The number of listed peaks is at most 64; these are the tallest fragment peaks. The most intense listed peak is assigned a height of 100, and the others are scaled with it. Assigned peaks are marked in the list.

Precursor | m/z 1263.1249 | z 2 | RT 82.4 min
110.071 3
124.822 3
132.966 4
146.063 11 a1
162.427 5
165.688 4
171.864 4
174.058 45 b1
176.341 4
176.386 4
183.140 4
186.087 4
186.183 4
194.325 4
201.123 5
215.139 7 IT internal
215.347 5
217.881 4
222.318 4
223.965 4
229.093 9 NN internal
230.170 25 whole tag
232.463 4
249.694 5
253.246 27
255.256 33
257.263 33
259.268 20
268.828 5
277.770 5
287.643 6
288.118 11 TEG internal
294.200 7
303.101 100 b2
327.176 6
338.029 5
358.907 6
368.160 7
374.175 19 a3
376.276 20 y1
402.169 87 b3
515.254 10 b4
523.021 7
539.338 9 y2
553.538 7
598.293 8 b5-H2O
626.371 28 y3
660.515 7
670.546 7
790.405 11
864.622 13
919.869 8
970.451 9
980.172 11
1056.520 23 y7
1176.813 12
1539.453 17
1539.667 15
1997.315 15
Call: [Acetyl]-MEVITEGVNNININNSDSYK[TMT6plex]
Probability: 90%
Chemical formula: C104[13C]4H174N27[15N]O39S | Mass error: +1.4 ppm | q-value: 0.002 | Taxon: Pisum sativum | Precursor neutral mass: 2524.235 Da | Order taken from the database: T5-I13, N14-D17

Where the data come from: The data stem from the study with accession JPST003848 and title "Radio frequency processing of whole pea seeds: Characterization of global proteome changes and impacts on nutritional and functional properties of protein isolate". The sample was obtained from Lathyrus oleraceus subsp. oleraceus. The sample: material: seed protein isolate. Proteins were digested with trypsin. Instrument used: Q Exactive.